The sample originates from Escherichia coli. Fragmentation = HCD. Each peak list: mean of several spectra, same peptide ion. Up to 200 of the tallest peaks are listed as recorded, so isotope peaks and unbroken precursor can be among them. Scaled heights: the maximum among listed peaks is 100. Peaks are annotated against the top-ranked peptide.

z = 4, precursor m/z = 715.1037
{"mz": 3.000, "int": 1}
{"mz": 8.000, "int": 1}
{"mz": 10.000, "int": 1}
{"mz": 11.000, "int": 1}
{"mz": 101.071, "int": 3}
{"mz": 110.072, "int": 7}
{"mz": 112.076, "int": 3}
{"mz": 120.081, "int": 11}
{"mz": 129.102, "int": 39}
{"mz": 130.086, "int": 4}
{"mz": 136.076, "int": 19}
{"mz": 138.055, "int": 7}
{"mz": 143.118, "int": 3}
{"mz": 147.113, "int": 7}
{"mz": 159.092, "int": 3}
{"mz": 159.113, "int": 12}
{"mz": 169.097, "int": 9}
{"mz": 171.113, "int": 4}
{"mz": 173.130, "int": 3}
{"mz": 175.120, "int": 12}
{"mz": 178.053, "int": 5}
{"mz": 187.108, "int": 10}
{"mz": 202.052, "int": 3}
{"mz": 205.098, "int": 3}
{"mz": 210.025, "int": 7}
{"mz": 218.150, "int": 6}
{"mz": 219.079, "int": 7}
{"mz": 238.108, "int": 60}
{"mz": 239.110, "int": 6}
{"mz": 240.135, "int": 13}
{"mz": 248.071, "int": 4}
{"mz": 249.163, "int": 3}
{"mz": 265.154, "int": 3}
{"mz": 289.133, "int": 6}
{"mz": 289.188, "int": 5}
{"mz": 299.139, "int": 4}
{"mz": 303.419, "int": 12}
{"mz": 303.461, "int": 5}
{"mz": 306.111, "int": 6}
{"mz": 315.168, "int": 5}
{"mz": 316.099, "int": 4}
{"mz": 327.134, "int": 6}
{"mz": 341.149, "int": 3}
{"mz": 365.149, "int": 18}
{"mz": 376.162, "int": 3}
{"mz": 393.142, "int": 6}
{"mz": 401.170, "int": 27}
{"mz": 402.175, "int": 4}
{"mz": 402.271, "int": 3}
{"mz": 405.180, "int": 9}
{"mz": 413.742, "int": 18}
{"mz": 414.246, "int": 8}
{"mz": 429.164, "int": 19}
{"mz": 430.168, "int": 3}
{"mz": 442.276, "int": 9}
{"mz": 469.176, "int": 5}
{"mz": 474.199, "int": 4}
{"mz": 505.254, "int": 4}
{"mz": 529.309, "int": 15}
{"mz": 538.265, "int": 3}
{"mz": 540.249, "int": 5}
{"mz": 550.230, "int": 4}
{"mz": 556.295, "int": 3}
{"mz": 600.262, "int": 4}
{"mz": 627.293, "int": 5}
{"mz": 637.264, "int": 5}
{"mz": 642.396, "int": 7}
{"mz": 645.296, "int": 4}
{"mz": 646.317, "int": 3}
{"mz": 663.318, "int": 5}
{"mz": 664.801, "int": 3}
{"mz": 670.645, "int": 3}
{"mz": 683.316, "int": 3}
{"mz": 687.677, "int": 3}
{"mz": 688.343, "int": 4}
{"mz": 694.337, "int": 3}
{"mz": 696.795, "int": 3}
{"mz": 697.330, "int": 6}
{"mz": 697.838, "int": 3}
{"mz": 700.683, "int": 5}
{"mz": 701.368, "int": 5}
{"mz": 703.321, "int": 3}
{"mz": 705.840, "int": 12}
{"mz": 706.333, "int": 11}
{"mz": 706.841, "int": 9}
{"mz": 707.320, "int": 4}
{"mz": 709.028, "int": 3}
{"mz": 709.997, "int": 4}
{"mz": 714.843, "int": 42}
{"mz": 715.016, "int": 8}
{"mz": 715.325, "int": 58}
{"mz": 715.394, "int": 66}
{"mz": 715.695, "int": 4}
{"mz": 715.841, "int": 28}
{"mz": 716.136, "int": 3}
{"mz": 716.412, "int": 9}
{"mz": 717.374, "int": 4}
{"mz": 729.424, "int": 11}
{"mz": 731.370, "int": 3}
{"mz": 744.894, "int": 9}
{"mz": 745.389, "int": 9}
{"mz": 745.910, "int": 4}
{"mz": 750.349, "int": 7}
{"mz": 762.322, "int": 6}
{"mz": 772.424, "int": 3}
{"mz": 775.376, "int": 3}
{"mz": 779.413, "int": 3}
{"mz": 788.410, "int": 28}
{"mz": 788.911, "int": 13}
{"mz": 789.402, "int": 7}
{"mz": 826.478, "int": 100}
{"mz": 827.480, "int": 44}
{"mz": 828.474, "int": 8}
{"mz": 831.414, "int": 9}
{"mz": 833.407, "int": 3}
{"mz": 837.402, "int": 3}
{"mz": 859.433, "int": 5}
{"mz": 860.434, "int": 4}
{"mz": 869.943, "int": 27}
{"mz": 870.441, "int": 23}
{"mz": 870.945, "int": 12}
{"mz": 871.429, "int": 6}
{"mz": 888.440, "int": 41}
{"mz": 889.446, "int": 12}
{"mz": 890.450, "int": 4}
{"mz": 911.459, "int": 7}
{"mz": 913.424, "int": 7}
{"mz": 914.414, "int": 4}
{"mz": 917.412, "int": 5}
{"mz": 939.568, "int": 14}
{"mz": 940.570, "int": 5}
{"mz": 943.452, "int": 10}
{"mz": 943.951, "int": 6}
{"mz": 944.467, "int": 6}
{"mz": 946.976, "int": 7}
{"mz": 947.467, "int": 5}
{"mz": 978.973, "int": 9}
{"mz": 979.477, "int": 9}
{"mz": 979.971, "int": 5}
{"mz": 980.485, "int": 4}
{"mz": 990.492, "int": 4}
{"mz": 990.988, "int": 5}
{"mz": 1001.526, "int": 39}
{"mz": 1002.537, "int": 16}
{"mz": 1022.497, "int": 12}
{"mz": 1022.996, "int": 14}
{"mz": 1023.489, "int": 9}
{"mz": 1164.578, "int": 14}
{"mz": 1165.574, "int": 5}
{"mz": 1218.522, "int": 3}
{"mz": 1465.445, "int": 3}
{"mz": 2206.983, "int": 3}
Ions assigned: 175.120 y1; 442.276 y4; 529.309 y5; 265.154 y5^2; 642.396 y6; 729.424 y7; 826.478 y8; 413.742 y8^2; 939.568 y9; 701.368 y13^2; 744.894 y14^2; 788.410 y15^2; 869.943 y16^2; 474.199 b7; 871.429 b27^3; 779.413 y15-H2O^2; 376.162 internal-SC(+57.02)K; 414.246 internal-RVSA; 469.176 internal-MYSS; 136.076 immonium Y; 745.389 y14^2 13C; 788.911 y15^2 13C; 789.402 y15^2 13C2; 827.480 y8 13C; 828.474 y8 13C2; 870.441 y16^2 13C; 870.945 y16^2 13C2; 940.570 y9 13C
Candidate: GGASGGSTRVSAMYSSSSC(+57.02)KLPSLSPVAR
Confidence in the match: firm
Mods: carbamidomethylation on C19 | Formula: C117H197N37O42S2 | Matched intensity: 29% | Order taken from the database: G1-S7, T8-M13, S17-K20, P26-V27